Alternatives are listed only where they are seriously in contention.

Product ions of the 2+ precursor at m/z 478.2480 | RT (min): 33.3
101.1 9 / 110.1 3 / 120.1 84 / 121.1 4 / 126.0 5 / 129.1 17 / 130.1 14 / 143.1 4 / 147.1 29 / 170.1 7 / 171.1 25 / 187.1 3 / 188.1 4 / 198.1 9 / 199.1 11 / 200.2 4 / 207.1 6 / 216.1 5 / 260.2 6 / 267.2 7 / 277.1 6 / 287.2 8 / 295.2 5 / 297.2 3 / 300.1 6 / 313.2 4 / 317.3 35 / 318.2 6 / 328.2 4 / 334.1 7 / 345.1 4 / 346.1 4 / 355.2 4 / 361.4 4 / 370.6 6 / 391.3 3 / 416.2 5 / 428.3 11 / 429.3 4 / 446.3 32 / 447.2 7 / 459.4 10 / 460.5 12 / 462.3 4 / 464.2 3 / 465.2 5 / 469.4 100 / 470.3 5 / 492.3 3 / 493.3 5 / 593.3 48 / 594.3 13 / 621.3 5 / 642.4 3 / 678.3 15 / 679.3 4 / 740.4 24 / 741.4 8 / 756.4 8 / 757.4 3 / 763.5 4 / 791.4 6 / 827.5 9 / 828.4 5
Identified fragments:
y1 +K	147.1
y2 +L	260.2
y3 +G	317.3
y4 +E	446.3
y5 +F	593.3
y5++	297.2
y6 +F	740.4
y7 +S	827.5
b2 +QS	216.1
y1-H2O	129.1
y4-H2O	428.3
b2-H2O	198.1
b2-NH3	199.1
b3-H2O	345.1
b3-NH3	346.1
b4-H2O	492.3
b4-NH3	493.3
b5-H2O	621.3
b6-H2O	678.3
b7-H2O	791.4
a1	101.1
a2	188.1
p-H2O++	469.4
imm(F)	120.1
y4 isotope	447.2
y5 isotope	594.3
y6 isotope	741.4
y7 isotope	828.4
Proposed peptide: QSFFEGLK
Assignment confidence: 0.99
Elemental formula: C45H66N10O13 | Theoretical neutral mass: 954.4811 Da | Cleavages seen: 7 of 7 | From protein: Methionine aminopeptidase (map, B8I801) | Measured neutral mass: 954.481 Da

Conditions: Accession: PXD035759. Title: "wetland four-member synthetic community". The sample: organism: Ruminiclostridium cellulolyticum + Desulfovibrio vulgaris + Methanospirillum hungatei + Methanosaeta concilii; strain: H10 + Hildenborough + JF-1 + GP6; material: cells (quad-culture cell pellet); medium: modified VM medium with 10 g/L cellulose. enzyme=trypsin. The mass spectrometer used was LTQ Orbitrap Elite, with HCD as the fragmentation method. Fragments were measured at unit resolution, so match them within 0.5 m/z.